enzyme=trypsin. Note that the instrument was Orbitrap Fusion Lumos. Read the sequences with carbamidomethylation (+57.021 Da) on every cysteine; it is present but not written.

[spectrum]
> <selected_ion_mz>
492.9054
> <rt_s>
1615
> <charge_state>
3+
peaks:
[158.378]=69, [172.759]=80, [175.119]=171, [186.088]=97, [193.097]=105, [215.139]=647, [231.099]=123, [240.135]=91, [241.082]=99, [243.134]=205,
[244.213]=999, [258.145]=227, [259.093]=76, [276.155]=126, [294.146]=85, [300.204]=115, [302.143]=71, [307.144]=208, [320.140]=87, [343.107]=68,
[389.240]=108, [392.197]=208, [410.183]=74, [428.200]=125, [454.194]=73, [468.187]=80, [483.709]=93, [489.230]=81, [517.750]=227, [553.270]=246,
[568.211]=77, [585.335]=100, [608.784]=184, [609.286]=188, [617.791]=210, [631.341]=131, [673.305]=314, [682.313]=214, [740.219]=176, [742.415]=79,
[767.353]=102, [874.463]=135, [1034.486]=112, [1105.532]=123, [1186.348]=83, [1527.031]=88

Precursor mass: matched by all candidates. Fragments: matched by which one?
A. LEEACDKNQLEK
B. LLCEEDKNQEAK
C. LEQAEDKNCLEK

Best fit: A

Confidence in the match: very strong
Annotated peaks: 215.139: a(2), 231.099: int(EE-CO), 241.082: int(EE-H2O), 243.134: b(2), 258.145: y(2)-H2O, 259.093: int(EE), 276.155: y(2), 389.240: y(3), 517.750: y(8)++, 553.270: y(9)++, 608.784: y(10)-H2O++, 609.286: y(10)-H2O++ 13C, 617.791: y(10)++, 631.341: y(5), 673.305: y(11)-H2O++, 682.313: y(11)++, 742.415: y(6)-NH3, 874.463: y(7), 1034.486: y(8), 1105.532: y(9)